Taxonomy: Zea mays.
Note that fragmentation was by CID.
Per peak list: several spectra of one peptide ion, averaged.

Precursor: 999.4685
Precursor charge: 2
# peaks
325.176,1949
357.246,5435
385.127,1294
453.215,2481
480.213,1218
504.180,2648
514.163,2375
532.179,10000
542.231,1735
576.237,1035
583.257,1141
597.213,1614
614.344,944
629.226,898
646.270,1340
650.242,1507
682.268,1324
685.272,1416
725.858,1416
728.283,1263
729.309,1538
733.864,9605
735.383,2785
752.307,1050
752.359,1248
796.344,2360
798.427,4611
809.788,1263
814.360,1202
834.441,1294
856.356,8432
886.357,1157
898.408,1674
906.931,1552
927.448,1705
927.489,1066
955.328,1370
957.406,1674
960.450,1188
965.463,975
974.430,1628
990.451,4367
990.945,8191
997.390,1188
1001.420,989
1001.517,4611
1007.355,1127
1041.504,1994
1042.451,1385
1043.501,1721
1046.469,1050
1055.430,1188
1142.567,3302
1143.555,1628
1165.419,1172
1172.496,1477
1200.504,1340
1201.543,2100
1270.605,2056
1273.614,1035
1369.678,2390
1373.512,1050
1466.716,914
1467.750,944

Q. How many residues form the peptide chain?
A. The peptide has 18 residues.

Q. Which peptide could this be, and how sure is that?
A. DASEEPVQTNEPSEQPLK
Confidence: secure, 99%

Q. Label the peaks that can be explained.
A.
m/z 532.18: b5
m/z 733.86: y13++
m/z 856.36: b8
m/z 990.95: precursor-NH3++
m/z 357.25: y3
m/z 798.43: y7
m/z 990.45: precursor-H2O++
m/z 1142.57: y10
m/z 504.18: a5
m/z 1369.68: y12
m/z 514.16: b5-H2O
m/z 1270.61: y11
m/z 1041.50: y9
m/z 957.41: b9
m/z 1143.56: y10 13C
m/z 1172.50: a11
m/z 1200.50: b11
m/z 385.13: b4-H2O
m/z 728.28: b7
m/z 927.49: y8
m/z 614.34: y5
m/z 1466.72: y13
m/z 629.23: b6

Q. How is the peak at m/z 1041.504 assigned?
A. The m/z 1041.504 peak is y9, meaning the last 9 residues (NEPSEQPLK), charge 1+.

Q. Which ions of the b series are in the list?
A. b5, b6, b7, b8, b9 and b11.